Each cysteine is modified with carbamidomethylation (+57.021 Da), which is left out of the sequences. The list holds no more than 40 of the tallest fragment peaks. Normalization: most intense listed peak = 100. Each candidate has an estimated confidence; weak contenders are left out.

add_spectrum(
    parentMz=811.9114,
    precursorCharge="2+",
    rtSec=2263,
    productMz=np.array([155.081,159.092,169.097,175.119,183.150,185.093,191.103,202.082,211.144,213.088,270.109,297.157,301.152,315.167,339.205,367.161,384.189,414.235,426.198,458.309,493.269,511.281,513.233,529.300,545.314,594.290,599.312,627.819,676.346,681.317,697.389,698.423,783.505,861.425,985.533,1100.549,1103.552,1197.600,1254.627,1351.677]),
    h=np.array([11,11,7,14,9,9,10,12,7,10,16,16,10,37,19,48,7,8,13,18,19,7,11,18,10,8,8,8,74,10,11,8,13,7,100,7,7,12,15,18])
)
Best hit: AAEPGPDPSEVDGLLR [very likely]
Modified residues: none
Intensity explained: 60%
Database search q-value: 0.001
Protein match: Actin-related protein 2/3 complex subunit 5-like protein (ARPC5L, Q9BPX5)
Protein's organism: Homo sapiens
Measured neutral mass: 1621.808 Da
Termini: one end was not made by the enzyme
Residues the ladder does not order: A1-E3, P8-D12, G13-L15
Ion assignments:
| m/z | ion |
|---|---|
| 155.081 | internal PG |
| 175.119 | y1 |
| 185.093 | internal PS |
| 213.088 | internal PD |
| 270.109 | internal GPD |
| 367.161 | internal PGPD |
| 426.198 | b5 |
| 458.309 | y4 |
| 493.269 | y9^2+ |
| 599.312 | y11^2+ |
| 627.819 | y12^2+ |
| 676.346 | y13^2+ |
| 985.533 | y9 |
| 1100.549 | y10 |
| 1197.600 | y11 |
| 1254.627 | y12 |
| 1351.677 | y13 |

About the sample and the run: This sample is of Homo sapiens origin. The sample: strain: HEK293T; material: cells; genotype: overexpression of GFP-USF2; treatment: GFP-Trap pull-down (bait GFP-USF2); extract: GFP-Trap eluate. Digestion protease: trypsin. Acquisition: HCD on Orbitrap Exploris 240.